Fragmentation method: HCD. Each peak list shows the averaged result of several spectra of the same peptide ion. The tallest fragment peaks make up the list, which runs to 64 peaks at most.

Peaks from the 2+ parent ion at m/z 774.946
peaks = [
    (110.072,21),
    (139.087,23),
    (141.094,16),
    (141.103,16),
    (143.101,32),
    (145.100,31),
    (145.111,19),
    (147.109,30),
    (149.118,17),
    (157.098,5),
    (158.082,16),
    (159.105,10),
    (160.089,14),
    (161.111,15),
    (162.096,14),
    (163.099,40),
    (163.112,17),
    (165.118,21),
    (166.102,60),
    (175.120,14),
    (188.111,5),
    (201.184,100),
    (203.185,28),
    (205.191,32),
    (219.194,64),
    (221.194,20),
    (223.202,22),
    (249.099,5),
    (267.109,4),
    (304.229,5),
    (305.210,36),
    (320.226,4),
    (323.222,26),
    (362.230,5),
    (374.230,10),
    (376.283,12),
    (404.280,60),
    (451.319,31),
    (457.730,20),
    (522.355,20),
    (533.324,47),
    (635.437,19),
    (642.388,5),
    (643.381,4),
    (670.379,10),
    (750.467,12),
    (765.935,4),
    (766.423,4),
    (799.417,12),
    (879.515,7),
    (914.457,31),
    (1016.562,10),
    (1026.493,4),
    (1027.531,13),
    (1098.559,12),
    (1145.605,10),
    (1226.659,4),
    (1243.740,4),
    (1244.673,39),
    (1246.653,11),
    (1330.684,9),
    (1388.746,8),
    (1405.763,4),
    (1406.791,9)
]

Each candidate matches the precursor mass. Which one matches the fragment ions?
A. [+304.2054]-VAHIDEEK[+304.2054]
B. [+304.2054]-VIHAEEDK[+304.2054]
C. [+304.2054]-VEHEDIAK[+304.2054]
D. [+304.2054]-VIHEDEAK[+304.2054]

[+304.2054]-VEHEDIAK[+304.2054], candidate C. In terms of matched b and y ions, the counts are 4 for A, 4 for B, 15 for C and 7 for D.

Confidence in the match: 99%
Labelled peaks: 110.072 -> immonium H, 305.210 -> cleaved tag, 376.283 -> a1, 404.280 -> b1, 451.319 -> y1, 457.730 -> b5²⁺, 522.355 -> y2, 533.324 -> b2, 635.437 -> y3, 642.388 -> a3, 643.381 -> a3+i, 670.379 -> b3, 750.467 -> y4, 765.935 -> precursor-H2O²⁺, 766.423 -> precursor-NH3²⁺, 799.417 -> b4, 879.515 -> y5, 914.457 -> b5, 1016.562 -> y6, 1027.531 -> b6, 1098.559 -> b7, 1145.605 -> y7